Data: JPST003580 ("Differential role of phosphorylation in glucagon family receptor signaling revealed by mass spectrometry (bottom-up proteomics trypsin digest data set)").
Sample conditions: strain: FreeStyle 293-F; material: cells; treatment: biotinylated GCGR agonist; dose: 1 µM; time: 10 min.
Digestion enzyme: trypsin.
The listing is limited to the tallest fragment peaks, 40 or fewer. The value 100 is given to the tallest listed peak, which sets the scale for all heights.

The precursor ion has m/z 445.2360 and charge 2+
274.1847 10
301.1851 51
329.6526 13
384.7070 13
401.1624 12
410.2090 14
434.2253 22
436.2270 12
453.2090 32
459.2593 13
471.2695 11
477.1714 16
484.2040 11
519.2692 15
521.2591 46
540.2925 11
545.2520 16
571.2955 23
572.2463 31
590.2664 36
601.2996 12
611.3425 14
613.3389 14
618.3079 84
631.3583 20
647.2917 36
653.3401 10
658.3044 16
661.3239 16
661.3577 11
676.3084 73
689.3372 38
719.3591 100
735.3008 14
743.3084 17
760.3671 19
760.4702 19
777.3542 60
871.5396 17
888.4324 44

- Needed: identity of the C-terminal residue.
  Lysine, written K.

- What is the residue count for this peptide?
  Residues: 9.

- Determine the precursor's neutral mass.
  888.457 Da; that is (m/z − 1.00728) times 2.

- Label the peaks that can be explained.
  y4 at 434.23 | y5 +S at 521.26 | y6 +P at 618.31 | y7 +T at 719.36 | p-H2O(2+) at 436.23

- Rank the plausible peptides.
  AVTPSSEAK
Probability: 0.99
Other contenders: none close

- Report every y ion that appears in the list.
  y4, y5, y6 and y7.